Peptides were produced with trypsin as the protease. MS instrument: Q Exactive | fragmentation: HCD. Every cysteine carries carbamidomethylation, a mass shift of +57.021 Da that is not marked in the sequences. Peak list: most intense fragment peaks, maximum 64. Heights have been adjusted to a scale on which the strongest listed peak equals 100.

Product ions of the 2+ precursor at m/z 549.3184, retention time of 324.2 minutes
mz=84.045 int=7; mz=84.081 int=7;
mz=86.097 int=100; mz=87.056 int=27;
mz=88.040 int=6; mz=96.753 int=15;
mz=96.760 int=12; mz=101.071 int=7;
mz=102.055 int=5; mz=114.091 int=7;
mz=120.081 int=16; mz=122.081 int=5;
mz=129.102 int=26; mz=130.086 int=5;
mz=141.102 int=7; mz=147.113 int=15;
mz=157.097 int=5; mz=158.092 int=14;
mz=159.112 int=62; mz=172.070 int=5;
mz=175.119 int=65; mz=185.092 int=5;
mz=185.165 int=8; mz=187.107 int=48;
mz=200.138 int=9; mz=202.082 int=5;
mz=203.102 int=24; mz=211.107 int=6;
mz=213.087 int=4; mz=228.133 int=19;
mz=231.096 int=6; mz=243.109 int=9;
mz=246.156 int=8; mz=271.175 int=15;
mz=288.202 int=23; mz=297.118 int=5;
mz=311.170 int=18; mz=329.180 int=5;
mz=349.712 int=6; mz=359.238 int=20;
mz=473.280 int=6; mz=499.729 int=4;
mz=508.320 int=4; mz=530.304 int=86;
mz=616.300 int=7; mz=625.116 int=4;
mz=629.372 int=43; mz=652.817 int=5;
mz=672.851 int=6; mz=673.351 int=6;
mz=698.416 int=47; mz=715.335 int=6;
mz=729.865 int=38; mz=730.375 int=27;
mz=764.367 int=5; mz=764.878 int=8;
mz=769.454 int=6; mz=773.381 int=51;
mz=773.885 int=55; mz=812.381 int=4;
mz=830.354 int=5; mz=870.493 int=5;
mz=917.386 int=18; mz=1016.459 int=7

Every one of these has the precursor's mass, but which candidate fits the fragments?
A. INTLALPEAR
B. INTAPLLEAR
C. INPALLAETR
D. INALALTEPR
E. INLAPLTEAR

Candidate B.

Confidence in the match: very strong
Assigned peaks: Imm-E-18 84.045 | Imm-L/I 86.097 | Imm-N 87.056 | Imm-E 102.055 | y1-17 158.092 | y1 175.119 | a2 200.138 | b2-17 211.107 | b2 228.133 | y2 246.156 | b3-18 311.170 | b3 329.180 | y6^2+ 349.712 | y6 698.416 | y7 769.454 | y8 870.493
Another precursor seems to contribute: VSNLRDESDVGNAIR [z=3] - b2 187.107 | y2 288.202 | y3 359.238 | y4 473.280 | y5 530.304 | y6 629.372 | b9 1016.459